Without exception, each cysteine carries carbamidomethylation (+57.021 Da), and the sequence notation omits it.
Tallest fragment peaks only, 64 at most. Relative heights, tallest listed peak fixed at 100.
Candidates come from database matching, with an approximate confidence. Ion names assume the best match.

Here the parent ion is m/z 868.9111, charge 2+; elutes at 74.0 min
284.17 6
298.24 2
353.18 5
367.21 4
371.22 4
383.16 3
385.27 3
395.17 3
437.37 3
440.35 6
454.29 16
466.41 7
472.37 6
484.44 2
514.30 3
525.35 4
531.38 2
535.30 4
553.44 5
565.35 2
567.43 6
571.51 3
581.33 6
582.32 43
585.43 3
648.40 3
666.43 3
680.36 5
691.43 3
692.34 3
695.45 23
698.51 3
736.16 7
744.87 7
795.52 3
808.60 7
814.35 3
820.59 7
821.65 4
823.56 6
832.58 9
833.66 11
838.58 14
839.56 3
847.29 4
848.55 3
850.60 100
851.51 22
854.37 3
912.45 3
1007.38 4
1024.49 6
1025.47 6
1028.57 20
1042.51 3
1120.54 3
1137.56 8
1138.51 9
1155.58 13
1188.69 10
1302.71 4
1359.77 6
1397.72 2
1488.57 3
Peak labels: 454.29 (y5), 525.35 (y6 +A), 582.32 (y7 +G), 695.45 (y8 +I), 808.60 (y9 +L), 1028.57 (y11 +YG), 1188.69 (y12 +C), 1302.71 (y13 +N), 1359.77 (y14 +G), 680.36 (y14(2+)), 744.87 (y15(2+) +E), 795.52 (y16(2+) +T), 1042.51 (b9), 1155.58 (b10 +I), 1397.72 (b13 +GAN), 437.37 (y5-NH3), 565.35 (y7-NH3), 848.55 (y10-NH3), 531.38 (b5-H2O), 691.43 (b6-H2O), 854.37 (b7-H2O), 912.45 (b8-NH3), 1024.49 (b9-H2O), 1137.56 (b10-H2O), 1138.51 (b10-NH3)
Possible peptides:
* FTEGNCYGLIGANGAGK[+8.0142] - 99%
Monoisotopic mass: 1735.8079 Da | Mass error: -0.2 ppm | Cleavages seen: 12 of 16 | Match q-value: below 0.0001 | Protein match: ABC transporter ATP-binding protein (NWMN_1303, A0A0H3KCP0) | Protein's organism: Staphylococcus aureus | Neutral mass: 1735.808 Da

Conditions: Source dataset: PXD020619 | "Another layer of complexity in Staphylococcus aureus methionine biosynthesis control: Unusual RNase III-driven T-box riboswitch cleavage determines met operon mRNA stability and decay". Source species: Staphylococcus aureus subsp. aureus str. Newman. Digestion of the proteins employed trypsin. The peptide ions were fragmented by CID. Fragment masses are of low resolution, good to about 0.5 m/z.